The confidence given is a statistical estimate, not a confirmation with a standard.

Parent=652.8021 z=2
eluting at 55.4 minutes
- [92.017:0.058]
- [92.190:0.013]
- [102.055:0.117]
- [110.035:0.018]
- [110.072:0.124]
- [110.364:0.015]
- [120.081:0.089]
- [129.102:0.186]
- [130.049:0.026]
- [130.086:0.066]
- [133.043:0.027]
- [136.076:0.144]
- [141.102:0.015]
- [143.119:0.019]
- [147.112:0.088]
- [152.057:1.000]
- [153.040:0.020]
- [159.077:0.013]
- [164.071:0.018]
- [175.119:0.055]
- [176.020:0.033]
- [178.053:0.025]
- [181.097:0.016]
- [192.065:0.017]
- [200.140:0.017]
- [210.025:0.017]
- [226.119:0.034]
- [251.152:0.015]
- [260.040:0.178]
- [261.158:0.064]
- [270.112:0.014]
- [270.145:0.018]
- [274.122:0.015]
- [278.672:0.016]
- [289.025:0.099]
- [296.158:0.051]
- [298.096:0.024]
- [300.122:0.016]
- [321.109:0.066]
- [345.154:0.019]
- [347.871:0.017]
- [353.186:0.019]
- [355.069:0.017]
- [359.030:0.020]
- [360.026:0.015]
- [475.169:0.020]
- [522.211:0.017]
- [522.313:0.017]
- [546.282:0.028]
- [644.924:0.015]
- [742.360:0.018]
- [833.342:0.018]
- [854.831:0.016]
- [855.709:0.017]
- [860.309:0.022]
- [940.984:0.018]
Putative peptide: [Formyl]-YEIEHC[Carbamidomethyl]LANK (confidence 70%)
Neutral mass: 1303.590 Da
Annotation: imm. E 102.06 | imm. H 110.07 | y1-H2O 129.10 | y1-NH3 130.09 | imm. C(cam) 133.04 | imm. Y 136.08 | y1 147.11 | a1 164.07 | b1 192.07 | y2 261.16 | b2 321.11 | y6 742.36 | b6 860.31

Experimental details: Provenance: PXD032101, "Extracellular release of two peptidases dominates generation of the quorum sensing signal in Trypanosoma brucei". The origin of the sample is Trypanosoma brucei. Sample details: material: culture supernatant (released proteins); medium: Creek's Minimal Medium without serum; time: stumpy form; extract: acetone-precipitated protein, in-gel trypsin digest. Proteins were proteolysed with trypsin. The data come from Q Exactive.